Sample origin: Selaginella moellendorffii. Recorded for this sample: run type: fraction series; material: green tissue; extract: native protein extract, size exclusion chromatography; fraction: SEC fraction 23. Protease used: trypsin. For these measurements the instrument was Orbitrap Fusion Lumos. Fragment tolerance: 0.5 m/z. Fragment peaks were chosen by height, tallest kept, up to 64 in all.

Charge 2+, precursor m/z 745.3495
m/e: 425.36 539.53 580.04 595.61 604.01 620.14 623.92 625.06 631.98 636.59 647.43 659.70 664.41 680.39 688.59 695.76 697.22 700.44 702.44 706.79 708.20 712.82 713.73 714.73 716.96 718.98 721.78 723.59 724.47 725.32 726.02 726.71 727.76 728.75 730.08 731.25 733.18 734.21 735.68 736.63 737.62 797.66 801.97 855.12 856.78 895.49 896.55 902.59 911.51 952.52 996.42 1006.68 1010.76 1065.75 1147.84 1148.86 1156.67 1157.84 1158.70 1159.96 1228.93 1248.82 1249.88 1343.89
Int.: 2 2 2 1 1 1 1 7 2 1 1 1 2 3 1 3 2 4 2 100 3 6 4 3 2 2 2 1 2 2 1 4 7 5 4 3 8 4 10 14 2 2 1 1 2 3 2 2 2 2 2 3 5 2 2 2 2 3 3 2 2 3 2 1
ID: LQTHDNNEIYDK (0.90)
Calculated monoisotopic mass: 1488.6845 Da; Precursor error: -0.0 ppm; Share of listed intensity explained: 14%; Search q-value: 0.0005; Observed mass: 1488.684 Da
Peak identities:
p-H2O++: 736.63
y_10++: 625.06
y_8: 1010.76
y_10: 1248.82
y_7: 895.49
y_9: 1147.84
b_10: 1228.93
y_7 isotope: 896.55
y_10 isotope: 1249.88